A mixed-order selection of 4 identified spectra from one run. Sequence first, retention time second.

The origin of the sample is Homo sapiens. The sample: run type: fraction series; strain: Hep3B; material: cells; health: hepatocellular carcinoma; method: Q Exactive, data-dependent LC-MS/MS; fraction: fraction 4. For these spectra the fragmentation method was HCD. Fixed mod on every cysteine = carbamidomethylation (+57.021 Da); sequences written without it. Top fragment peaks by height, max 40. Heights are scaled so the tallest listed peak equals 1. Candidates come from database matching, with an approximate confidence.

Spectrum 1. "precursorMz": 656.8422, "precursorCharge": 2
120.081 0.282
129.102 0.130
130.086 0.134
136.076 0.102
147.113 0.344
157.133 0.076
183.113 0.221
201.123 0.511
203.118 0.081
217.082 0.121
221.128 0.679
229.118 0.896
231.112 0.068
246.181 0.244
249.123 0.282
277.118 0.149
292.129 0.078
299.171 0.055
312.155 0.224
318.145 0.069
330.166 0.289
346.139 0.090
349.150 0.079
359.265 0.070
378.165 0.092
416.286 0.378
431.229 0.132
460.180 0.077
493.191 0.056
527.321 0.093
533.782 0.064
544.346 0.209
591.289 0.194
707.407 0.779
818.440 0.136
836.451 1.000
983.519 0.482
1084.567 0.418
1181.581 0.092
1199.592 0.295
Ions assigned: y1 (147.113), y2 (246.181), y3 (359.265), y4 (416.286), y5 (544.346), y6 (707.407), y7 (836.451), y8 (983.519), y9 (1084.567), y10 (1199.592), b2 (229.118), b3 (330.166), y1-18 (129.102), y1-17 (130.086), y5-17 (527.321), y7-18 (818.440), y9-18^2 (533.782), y10-18 (1181.581), y10-18^2 (591.289), b3-18 (312.155), a2 (201.123), int(DT) (217.082), int(TF-28) (221.128), int(TF-18) (231.112), int(TF) (249.123), int(FE) (277.118), int(YQ) (292.129), int(QGL) (299.171), int(YQG) (349.150), int(TFE) (378.165), int(DTFE) (493.191), Imm-F (120.081), Imm-Y (136.076)
Candidate peptides:
1. LDTFEYQGLVK	99%
Eluted at 32.3 min

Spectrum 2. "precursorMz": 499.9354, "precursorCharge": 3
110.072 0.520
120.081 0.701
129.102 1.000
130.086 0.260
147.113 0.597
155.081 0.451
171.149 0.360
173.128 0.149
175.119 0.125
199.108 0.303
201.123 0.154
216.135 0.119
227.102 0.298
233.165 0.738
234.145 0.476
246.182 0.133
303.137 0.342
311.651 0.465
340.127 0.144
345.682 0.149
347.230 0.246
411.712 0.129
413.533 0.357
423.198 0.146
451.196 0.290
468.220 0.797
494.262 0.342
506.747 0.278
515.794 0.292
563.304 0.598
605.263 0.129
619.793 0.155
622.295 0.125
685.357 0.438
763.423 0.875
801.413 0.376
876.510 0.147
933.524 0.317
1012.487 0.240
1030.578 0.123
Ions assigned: y1 (147.113), y2 (234.145), y3 (347.230), y5 (563.304), y7 (763.423), y8 (876.510), y9 (933.524), y10 (1030.578), y10^2 (515.794), y13^2 (685.357), b2 (216.135), b4 (468.220), b6 (622.295), b6^2 (311.651), b8^2 (411.712), y1-18 (129.102), y1-17 (130.086), b2-17 (199.108), b4-17 (451.196), b6-17 (605.263), b6-17^2 (303.137), p-17^3 (494.262), int(PG) (155.081), int(IS-28) (173.128), int(IS) (201.123), int(SDH) (340.127), Imm-H (110.072)
Candidate peptides:
1. KSDHPGISITDLSK	99%
Eluted at 21.1 min

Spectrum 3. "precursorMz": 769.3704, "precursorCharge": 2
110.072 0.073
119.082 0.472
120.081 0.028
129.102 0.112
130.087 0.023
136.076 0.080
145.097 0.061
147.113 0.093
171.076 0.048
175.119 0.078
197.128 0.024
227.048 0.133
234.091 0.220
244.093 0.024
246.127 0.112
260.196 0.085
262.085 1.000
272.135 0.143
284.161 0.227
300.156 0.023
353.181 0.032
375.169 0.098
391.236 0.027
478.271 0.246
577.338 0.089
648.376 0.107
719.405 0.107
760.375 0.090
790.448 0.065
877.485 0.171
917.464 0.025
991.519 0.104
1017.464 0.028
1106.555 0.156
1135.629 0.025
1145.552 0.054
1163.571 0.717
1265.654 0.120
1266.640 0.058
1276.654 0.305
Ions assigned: y1 (147.113), y2 (260.196), y3 (391.236), y4 (478.271), y5 (577.338), y6 (648.376), y7 (719.405), y8 (790.448), y9 (877.485), y10 (991.519), y11 (1106.555), y12 (1163.571), y13 (1276.654), b2 (262.085), b3 (375.169), y1-18 (129.102), y1-17 (130.087), y12-18 (1145.552), a2 (234.091)
Candidate peptides:
1. TCIGN(deam)NSAAAVSMLK	95%
Eluted at 29.0 min

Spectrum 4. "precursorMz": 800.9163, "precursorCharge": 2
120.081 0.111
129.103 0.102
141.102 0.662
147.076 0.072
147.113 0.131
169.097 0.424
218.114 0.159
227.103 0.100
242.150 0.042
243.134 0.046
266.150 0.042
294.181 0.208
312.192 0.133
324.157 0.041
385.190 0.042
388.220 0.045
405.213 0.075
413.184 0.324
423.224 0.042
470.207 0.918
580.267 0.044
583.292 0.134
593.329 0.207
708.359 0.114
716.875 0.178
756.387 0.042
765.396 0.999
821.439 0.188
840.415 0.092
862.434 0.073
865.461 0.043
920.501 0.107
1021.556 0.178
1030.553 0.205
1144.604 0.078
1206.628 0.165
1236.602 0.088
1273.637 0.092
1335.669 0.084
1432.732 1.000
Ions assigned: y1 (147.113), y2 (294.181), y3 (423.224), y5 (593.329), y6 (708.359), y7 (821.439), y8 (920.501), y9 (1021.556), y11 (1206.628), y12 (1335.669), y13 (1432.732), y13^2 (716.875), y14^2 (765.396), b2 (169.097), b3 (266.150), b6 (580.267), y1-18 (129.103), y3-18 (405.213), y14-18^2 (756.387), a2 (141.102), int(PE) (227.103), int(LE) (243.134), int(PPE) (324.157), Imm-F (120.081)
Candidate peptides:
1. APPEGQTVLDGLEFK	99%
Eluted at 38.4 min